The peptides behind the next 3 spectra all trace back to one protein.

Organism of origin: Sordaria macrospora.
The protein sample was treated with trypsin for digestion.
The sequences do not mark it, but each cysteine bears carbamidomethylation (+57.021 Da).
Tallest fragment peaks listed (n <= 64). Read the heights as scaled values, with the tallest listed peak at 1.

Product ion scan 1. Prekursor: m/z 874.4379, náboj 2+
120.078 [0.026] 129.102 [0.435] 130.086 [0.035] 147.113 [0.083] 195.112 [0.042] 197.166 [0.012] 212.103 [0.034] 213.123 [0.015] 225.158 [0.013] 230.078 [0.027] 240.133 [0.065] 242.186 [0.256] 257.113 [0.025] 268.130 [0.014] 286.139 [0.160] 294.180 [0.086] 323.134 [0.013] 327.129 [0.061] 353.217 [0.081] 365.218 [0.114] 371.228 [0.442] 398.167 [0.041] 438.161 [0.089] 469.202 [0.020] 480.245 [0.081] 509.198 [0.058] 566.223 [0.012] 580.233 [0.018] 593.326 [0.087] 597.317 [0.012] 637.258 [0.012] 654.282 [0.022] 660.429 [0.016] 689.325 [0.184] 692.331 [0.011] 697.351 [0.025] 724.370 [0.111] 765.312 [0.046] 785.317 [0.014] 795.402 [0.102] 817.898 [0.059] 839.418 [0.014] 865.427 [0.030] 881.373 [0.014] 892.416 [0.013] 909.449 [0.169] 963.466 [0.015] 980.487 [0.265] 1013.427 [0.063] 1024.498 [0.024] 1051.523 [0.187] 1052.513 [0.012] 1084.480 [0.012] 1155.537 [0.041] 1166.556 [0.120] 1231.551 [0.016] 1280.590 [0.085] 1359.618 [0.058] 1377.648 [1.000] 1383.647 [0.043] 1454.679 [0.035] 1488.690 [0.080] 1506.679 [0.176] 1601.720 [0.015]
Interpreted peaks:
- 129.10: y1-H2O+
- 130.09: y1-NH3+
- 147.11: y1+
- 212.10: internal-PN
- 225.16: b2-NH3+
- 230.08: internal-ND
- 242.19: b2+
- 294.18: y2+
- 327.13: internal-PND
- 353.22: b3-H2O+
- 365.22: y3+
- 371.23: b3+
- 398.17: internal-PNDA
- 469.20: internal-PNDAA
- 480.25: y4+
- 593.33: y5+
- 689.33: y13++
- 692.33: b13++
- 697.35: b6+
- 724.37: y6+
- 795.40: y7+
- 817.90: y15++
- 839.42: b8+
- 865.43: precursor-H2O++
- 892.42: y8-NH3+
- 909.45: y8+
- 963.47: y9-NH3+
- 980.49: y9+
- 1024.50: b10+
- 1051.52: y10+
- 1155.54: b11+
- 1166.56: y11+
- 1280.59: y12+
- 1359.62: y13-H2O+
- 1377.65: y13+
- 1383.65: b13+
- 1454.68: b14+
- 1488.69: y14-H2O+
- 1506.68: y14+
Interpretation: LKEPNDAANAMLDAFK (firm, 99%)

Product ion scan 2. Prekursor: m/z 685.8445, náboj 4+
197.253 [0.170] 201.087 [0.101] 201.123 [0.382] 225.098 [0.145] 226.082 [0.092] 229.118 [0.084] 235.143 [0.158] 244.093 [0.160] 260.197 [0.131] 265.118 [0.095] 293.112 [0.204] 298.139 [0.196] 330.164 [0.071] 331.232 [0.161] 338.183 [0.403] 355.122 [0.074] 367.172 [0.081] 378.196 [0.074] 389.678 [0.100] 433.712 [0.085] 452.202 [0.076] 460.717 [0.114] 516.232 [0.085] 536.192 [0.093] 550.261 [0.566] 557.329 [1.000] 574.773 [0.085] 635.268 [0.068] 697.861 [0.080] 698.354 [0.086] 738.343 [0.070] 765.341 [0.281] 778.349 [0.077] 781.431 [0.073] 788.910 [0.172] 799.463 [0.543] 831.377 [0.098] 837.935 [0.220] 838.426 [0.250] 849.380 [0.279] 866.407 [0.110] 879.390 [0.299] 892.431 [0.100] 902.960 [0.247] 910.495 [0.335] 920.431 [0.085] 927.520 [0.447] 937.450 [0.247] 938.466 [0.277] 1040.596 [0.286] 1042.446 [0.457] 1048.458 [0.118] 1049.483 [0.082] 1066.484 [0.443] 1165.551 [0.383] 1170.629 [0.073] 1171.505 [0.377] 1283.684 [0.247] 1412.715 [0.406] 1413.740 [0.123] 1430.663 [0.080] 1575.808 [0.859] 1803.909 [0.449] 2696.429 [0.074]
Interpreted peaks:
- 201.09: internal-AE
- 201.12: internal-EV-CO
- 225.10: internal-SH
- 226.08: internal-EN-H2O
- 229.12: internal-EV
- 244.09: internal-EN
- 260.20: y2+
- 265.12: internal-YE-CO
- 293.11: internal-YE
- 298.14: internal-PEA
- 331.23: y3+
- 367.17: b4+
- 433.71: b8++
- 460.72: b9-NH3++
- 536.19: internal-YENE
- 557.33: y5+
- 574.77: b11-NH3++
- 697.86: y12-H2O++
- 698.35: y12-NH3++
- 738.34: b7+
- 799.46: y7+
- 837.94: y14++
- 849.38: b8-NH3+
- 866.41: b8+
- 910.50: y8-NH3+
- 920.43: b9-NH3+
- 927.52: y8+
- 937.45: b9+
- 1040.60: y9+
- 1048.46: b10-H2O+
- 1066.48: b10+
- 1165.55: b11+
- 1283.68: y11+
- 1412.72: y12+
- 1575.81: y13+
- 1803.91: y15+
Interpretation: AASHKENQAEVYENELQNKPEAIK (firm, 99%)

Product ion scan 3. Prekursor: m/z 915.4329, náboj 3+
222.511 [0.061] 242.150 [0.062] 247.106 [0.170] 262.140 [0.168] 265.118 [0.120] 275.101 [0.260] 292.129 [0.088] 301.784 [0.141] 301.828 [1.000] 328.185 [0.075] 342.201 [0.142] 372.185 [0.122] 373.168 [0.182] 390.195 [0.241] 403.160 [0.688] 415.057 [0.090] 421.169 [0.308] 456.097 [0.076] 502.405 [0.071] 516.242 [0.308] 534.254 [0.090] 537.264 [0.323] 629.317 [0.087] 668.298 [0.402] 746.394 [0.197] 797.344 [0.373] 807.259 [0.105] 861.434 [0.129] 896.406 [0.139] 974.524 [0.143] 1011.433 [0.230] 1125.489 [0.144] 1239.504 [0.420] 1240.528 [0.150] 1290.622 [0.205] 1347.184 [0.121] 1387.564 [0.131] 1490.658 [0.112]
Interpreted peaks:
- 242.15: internal-QL
- 262.14: y2+
- 265.12: a2+
- 275.10: b2-H2O+
- 292.13: internal-YQ
- 328.19: internal-LVD
- 342.20: internal-DLL
- 372.19: y3-H2O+
- 373.17: y3-NH3+
- 390.20: y3+
- 403.16: b3-H2O+
- 421.17: b3+
- 516.24: b4-H2O+
- 534.25: b4+
- 537.26: y4+
- 629.32: b5-H2O+
- 668.30: y5+
- 746.39: b6+
- 797.34: y6+
- 861.43: b7+
- 896.41: y7+
- 974.52: b8+
- 1011.43: y8+
- 1125.49: y9+
- 1239.50: y10+
Interpretation: EYQLLVDLLEAAM(+15.99)NNDVEMFQDK (firm, 99%)

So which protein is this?
Vesicular-fusion protein SEC17 (SMACR_02395, A0A8S8ZJ07).

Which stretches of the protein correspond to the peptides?
LKEPNDAANAMLDAFK (71-86), AASHKENQAEVYENELQNKPEAIK (116-139), EYQLLVDLLEAAMNNDVEMFQDK (237-259).

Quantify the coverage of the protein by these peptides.
They cover 63 of 292 residues (22%).